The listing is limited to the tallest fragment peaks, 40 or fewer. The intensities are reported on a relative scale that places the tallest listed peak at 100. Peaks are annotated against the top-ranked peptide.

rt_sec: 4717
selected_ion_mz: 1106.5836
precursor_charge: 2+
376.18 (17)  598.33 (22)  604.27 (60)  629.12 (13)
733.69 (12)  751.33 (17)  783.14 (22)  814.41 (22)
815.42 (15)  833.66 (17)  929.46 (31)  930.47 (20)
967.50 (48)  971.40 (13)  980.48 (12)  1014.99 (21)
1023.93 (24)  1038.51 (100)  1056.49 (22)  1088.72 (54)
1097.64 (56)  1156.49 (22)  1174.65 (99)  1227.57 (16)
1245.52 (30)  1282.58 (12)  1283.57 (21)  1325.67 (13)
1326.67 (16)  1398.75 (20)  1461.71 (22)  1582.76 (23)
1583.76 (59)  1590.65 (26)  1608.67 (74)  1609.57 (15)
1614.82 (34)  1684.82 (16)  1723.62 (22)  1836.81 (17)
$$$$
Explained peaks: none made
What it could be: unassigned

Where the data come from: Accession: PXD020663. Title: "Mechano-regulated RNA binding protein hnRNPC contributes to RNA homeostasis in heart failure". Sample: Homo sapiens. Digestion was done with trypsin. The measurements used Orbitrap Fusion Lumos as the mass spectrometer and CID for fragmentation. Expect fragment mass errors of up to 0.5 m/z.